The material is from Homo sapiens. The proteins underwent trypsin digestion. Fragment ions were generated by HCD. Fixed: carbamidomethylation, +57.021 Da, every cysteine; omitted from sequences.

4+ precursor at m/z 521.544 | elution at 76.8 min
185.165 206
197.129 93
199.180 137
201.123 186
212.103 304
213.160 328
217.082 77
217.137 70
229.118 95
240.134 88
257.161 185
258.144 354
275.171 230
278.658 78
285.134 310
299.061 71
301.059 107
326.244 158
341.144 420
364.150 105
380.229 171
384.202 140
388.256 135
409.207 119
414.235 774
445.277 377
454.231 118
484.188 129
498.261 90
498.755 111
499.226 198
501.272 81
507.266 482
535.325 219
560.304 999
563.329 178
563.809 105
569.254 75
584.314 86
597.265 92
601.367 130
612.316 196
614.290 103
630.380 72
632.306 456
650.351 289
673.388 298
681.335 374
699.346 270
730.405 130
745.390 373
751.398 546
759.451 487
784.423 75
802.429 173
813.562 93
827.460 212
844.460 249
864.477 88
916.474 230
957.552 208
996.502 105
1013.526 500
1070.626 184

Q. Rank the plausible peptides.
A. GKDLSMIVLLPNEIDGLQK
Confidence: 99%

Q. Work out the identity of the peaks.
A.
185.165,int IV-CO
201.123,int LS
212.103,int PN
213.160,int IV
229.118,int DL
257.161,y2-H2O+
258.144,y2-NH3+
275.171,y2+
326.244,int IVL
341.144,int PNE
388.256,y3+
414.235,b4+
445.277,y4+
454.231,int LPNE
498.261,y9-H2O++
498.755,y9-NH3++
501.272,b5+
507.266,y9++
560.304,y5+
563.809,y10++
569.254,int PNEID
632.306,b6+
673.388,y6+
745.390,b7+
784.423,y7-H2O+
802.429,y7+
844.460,b8+
916.474,y8+
957.552,b9+
996.502,y9-NH3+
1013.526,y9+
1070.626,b10+

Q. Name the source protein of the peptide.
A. Serpin B3 (SERPINB3, P29508), residues 238 to 256 (not unique: other genes encoding it, 1).